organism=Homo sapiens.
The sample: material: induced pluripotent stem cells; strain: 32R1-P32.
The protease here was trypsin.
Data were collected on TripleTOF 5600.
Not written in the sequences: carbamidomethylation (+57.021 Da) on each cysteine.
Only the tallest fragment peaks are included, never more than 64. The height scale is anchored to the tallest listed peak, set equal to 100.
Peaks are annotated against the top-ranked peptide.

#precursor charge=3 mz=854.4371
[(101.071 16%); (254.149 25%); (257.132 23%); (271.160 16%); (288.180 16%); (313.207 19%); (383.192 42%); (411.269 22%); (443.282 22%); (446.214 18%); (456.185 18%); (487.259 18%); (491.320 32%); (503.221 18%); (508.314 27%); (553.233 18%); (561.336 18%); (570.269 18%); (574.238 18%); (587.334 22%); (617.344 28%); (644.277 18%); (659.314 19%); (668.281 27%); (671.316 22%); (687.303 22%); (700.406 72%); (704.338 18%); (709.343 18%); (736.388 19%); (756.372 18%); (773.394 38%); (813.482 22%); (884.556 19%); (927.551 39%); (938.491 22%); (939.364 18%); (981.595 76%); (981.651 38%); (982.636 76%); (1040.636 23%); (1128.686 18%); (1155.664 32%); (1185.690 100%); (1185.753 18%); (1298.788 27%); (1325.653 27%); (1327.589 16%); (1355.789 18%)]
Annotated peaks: 587.334 -> y5+, 927.551 -> y8+ +NLL, 1040.636 -> y9+ +I, 1155.664 -> y10+ +D, 1355.789 -> y12+ +SL
Top candidate: TSGDTLELMEESLDINLLNNAIR - 90%
Elemental formula: C107H181N29O41S
Calculated mass: 2560.2690 Da
Mass error: +8.0 ppm
Share of listed intensity explained: 10%
Cleavages seen: 5 of 22
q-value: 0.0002
From protein: Nuclear pore complex protein Nup160 (NUP160, Q12769)
Location: 107-129
Residues whose order the peaks leave open: T1-E11, S12-L13, N16-L18, N19-R23